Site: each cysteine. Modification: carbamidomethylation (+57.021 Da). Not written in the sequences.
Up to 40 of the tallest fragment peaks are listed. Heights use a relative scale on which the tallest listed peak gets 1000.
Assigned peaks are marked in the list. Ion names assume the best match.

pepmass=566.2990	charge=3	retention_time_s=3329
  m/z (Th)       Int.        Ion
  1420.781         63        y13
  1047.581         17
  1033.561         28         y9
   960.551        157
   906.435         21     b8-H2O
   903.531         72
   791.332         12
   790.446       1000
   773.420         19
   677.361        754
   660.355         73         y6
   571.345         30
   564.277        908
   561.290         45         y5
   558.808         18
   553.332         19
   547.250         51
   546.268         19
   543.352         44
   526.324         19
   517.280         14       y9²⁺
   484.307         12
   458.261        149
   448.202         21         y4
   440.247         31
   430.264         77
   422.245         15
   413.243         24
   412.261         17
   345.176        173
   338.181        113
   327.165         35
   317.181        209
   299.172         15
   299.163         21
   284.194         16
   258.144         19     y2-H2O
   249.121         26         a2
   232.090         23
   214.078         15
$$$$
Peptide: EFSATKPYIVIDGEK
Confidence in the match: probable
Chemical formula: C78H121N17O25 | Cleavages seen: 5 of 14 | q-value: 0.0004 | From protein: Protein translocase subunit SecA (secA, A0A1M5JL05) | Residues: 139-153 | Protein's organism: Flavobacterium johnsoniae | Stretches of unproven order: E1-F2, S3-K6, P7-I9, D12-K15

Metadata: The biological source of the sample is Flavobacterium johnsoniae. The digestion used trypsin. Instrument of acquisition: timsTOF Pro.